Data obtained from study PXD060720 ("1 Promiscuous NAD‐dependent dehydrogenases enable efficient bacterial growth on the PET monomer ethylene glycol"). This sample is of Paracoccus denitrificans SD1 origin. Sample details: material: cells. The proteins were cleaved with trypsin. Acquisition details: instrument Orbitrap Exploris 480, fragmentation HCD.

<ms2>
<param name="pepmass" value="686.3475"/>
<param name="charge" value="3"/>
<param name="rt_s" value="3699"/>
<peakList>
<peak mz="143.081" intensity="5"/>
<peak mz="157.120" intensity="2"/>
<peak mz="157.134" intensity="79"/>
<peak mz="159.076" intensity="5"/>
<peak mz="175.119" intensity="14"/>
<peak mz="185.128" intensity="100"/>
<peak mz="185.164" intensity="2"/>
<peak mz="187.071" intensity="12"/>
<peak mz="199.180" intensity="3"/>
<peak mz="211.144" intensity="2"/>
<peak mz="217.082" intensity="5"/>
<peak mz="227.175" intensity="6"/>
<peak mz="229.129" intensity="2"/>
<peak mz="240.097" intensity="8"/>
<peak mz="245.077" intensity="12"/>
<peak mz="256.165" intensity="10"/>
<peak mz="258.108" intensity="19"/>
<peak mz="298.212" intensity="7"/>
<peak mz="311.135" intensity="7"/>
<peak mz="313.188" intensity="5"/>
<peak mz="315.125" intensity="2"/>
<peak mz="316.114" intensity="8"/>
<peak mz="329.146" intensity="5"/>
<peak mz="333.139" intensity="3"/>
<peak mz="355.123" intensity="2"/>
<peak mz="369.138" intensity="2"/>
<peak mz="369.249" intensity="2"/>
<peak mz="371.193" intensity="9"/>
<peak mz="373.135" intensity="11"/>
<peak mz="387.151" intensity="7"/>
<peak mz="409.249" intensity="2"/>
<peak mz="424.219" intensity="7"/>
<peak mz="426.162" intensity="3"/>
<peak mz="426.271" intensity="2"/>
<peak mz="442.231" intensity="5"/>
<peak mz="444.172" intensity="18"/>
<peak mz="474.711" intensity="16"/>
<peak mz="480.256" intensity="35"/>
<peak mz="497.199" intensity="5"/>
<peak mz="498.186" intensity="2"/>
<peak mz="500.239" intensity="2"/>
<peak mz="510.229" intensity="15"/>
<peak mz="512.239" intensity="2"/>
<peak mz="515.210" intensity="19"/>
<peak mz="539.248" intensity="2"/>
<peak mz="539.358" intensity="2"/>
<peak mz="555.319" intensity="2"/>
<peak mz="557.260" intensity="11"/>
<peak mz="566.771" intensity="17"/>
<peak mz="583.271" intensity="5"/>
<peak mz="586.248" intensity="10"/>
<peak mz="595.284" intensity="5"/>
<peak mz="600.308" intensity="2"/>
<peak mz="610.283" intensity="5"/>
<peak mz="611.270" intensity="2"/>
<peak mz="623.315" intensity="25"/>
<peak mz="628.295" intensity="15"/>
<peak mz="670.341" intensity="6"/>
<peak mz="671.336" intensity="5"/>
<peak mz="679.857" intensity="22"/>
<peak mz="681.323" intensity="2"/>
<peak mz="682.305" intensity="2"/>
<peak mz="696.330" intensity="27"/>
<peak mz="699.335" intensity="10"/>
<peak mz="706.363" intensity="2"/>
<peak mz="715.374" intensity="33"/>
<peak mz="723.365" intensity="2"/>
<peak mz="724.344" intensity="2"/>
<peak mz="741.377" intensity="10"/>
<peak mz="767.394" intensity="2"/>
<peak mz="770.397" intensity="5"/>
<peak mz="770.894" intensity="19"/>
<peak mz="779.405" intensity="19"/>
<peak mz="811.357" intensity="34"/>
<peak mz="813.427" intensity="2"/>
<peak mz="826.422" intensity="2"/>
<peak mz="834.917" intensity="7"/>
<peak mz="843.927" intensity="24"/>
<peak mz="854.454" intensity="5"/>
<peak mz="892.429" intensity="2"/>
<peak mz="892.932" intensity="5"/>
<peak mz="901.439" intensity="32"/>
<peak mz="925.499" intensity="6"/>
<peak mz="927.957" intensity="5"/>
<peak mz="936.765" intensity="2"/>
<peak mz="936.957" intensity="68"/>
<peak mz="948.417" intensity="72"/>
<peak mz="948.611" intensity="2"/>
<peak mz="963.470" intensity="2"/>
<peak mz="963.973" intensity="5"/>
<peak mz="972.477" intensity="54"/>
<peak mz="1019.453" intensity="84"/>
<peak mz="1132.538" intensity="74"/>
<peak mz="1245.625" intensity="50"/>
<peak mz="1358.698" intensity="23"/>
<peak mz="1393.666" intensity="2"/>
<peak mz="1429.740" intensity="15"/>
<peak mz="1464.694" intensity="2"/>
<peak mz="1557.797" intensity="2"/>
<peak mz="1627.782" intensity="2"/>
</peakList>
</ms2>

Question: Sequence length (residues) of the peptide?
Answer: It contains 19 residues.

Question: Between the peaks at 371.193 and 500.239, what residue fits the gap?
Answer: The gap amounts to 129.046; the matching residue is glutamate (E) at residue mass 129.043.

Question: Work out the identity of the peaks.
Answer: [(143.08, "int. AA"), (157.13, "a2"), (159.08, "int. AD-CO"), (175.12, "y1"), (185.13, "b2"), (187.07, "int. AD"), (199.18, "int. LL-CO"), (217.08, "int. DT"), (227.18, "int. LL"), (229.13, "y2-NH3"), (240.10, "int. EQ-H2O"), (245.08, "int. DE"), (256.17, "b3"), (258.11, "int. EQ"), (298.21, "int. ALL"), (311.14, "int. EQA-H2O"), (313.19, "int. QAL"), (316.11, "int. ADE"), (329.15, "int. EQA"), (355.12, "int. DEQ-H2O"), (371.19, "b4"), (373.14, "int. DEQ"), (387.15, "int. AADE"), (426.27, "int. QALL"), (442.23, "int. EQAL"), (444.17, "int. ADEQ"), (474.71, "y8^2+"), (480.26, "y4"), (500.24, "b5"), (510.23, "y9^2+"), (566.77, "y10^2+"), (595.28, "y5"), (610.28, "b6-H2O"), (611.27, "b6-NH3"), (623.32, "y11^2+"), (628.30, "b6"), (671.34, "a7"), (679.86, "y12^2+"), (681.32, "b7-H2O"), (682.31, "b7-NH3"), (696.33, "y6"), (699.34, "b7"), (706.36, "y13-H2O^2+"), (715.37, "y13^2+"), (723.37, "b14-NH3^2+"), (770.40, "y14-H2O^2+"), (770.89, "y14-NH3^2+"), (779.41, "y14^2+"), (811.36, "y7"), (834.92, "y15-H2O^2+"), (843.93, "y15^2+"), (892.43, "y16-H2O^2+"), (892.93, "y16-NH3^2+"), (901.44, "y16^2+"), (925.50, "b9"), (927.96, "y17-H2O^2+"), (936.96, "y17^2+"), (948.42, "y8"), (963.47, "y18-H2O^2+"), (972.48, "y18^2+"), (1019.45, "y9"), (1132.54, "y10"), (1245.63, "y11"), (1358.70, "y12"), (1429.74, "y13"), (1557.80, "y14")]

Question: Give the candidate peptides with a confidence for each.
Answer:
1) IAADEQALLLAHDTDAYAR: 99%

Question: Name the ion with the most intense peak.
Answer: Assignment for m/z 185.128: b2, i.e. the first 2 residues (IA), charge 1+.